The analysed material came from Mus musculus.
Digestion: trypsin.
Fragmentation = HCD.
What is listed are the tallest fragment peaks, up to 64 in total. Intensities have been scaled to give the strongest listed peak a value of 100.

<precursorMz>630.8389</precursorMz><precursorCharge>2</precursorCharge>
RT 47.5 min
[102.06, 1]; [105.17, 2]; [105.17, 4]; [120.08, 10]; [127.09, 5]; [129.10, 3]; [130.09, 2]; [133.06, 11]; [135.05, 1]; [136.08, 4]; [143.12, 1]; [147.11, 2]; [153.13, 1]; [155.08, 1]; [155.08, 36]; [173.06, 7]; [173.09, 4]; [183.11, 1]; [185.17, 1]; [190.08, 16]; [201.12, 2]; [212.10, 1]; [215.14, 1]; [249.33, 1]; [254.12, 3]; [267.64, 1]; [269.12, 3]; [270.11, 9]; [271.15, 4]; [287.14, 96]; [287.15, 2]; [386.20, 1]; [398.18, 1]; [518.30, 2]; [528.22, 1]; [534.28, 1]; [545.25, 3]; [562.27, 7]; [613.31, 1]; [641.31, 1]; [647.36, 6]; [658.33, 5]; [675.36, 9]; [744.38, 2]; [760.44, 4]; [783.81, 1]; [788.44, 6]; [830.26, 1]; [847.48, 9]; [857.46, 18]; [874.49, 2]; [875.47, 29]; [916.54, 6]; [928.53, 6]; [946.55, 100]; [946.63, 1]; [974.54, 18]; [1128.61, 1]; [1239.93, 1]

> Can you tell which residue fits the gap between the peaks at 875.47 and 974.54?
A gap of 99.07 fits valine (V), residue mass 99.07.

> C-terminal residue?
N = asparagine.

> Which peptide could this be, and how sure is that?
NRSGFILSVPGN
Chance of being right: 0.99

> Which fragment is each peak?
- 133.06: y1 +N
- 190.08: y2 +G
- 287.14: y3 +P
- 386.20: y4 +V
- 271.15: b2 +NR
- 562.27: b5 +SGF
- 675.36: b6 +I
- 788.44: b7 +L
- 875.47: b8 +S
- 974.54: b9 +V
- 1128.61: b11 +PG
- 173.06: y2-NH3
- 269.12: y3-H2O
- 270.11: y3-NH3
- 254.12: b2-NH3
- 398.18: b4-NH3
- 545.25: b5-NH3
- 658.33: b6-NH3
- 857.46: b8-H2O
- 534.28: a5
- 647.36: a6
- 760.44: a7
- 847.48: a8
- 946.55: a9
- 127.09: internal-PG-CO
- 155.08: internal-PG
- 183.11: internal-LS-H2O
- 201.12: internal-LS
- 120.08: immonium F